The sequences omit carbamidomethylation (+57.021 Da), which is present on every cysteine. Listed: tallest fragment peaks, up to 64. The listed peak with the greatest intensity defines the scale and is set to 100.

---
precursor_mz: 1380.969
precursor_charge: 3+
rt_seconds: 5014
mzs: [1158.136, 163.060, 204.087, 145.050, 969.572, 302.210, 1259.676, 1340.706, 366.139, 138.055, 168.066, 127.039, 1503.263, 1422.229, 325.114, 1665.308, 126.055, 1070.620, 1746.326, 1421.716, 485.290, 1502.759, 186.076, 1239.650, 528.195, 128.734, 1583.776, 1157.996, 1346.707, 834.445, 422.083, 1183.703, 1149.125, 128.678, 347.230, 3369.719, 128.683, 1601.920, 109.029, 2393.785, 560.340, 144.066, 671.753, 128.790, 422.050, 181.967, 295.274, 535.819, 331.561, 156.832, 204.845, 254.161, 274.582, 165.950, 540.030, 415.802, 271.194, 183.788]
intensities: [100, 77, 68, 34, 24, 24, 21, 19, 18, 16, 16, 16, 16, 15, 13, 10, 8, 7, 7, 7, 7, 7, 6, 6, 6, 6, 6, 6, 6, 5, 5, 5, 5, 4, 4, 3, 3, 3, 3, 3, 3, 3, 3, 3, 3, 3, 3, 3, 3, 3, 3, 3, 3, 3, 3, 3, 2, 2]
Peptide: RPFN[+2026.6870]VTDVLTPAQLNVLSK picked at isotope +2
Est. probability: 0.90
Explained intensity: 56%; Protein: Myeloperoxidase (MPO, P05164); Residues: 136-154; Protein's organism: Homo sapiens; Observed mass: 4139.885 Da (M+2 peak)
Fragment assignments: [(347.230, "y3"), (560.340, "y5"), (969.572, "y9"), (485.290, "y9²⁺"), (1070.620, "y10"), (535.819, "y10²⁺"), (1183.703, "y11"), (254.161, "b2"), (138.055, "HexNAc fragment"), (144.066, "HexNAc fragment"), (168.066, "HexNAc-2H2O"), (186.076, "HexNAc-H2O"), (204.087, "HexNAc"), (366.139, "HexHexNAc"), (528.195, "Hex2HexNAc"), (1158.136, "Y1²⁺"), (1259.676, "Y2²⁺"), (1340.706, "Y3²⁺"), (1421.716, "Y4²⁺"), (1502.759, "Y5²⁺"), (1422.229, "Y4²⁺+i"), (1503.263, "Y5²⁺+i")]

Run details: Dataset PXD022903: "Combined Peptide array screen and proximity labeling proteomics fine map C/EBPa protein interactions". Species of origin: Homo sapiens. Sample details: strain: NB4; material: cells; extract: neutravidin pulldown of biotinylated proteins; method: BioID, label-free DDA, Q Exactive HF-X. Proteins were proteolysed with trypsin. Acquired with HCD fragmentation.